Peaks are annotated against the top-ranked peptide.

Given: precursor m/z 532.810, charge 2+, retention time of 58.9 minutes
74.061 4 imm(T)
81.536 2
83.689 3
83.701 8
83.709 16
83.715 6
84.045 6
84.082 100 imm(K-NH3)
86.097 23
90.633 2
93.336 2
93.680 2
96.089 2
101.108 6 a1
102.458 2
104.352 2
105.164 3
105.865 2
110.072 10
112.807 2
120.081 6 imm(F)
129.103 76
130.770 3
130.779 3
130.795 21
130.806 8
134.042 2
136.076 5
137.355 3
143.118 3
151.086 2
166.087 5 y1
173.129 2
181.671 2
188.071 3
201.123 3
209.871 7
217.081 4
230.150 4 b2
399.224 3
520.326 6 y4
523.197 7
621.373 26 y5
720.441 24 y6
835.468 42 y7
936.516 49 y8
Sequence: KTDVTVVRF [secure, 99%]
Theoretical neutral mass: 1063.6026 Da
Share of listed intensity explained: 52%
Cleavages seen: 6 of 8
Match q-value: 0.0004
Taxon: Homo sapiens
Precursor neutral mass: 1063.605 Da
Residues whose order the peaks leave open: V6-R8

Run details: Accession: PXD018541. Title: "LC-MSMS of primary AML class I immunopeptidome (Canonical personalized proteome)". Derived from Homo sapiens. Sample details: material: leukemic blasts; clinical group: acute myeloid leukemia; extract: MHC class I peptides. The spectra come from peptides that were not subjected to protease digestion. MS used: Q Exactive HF.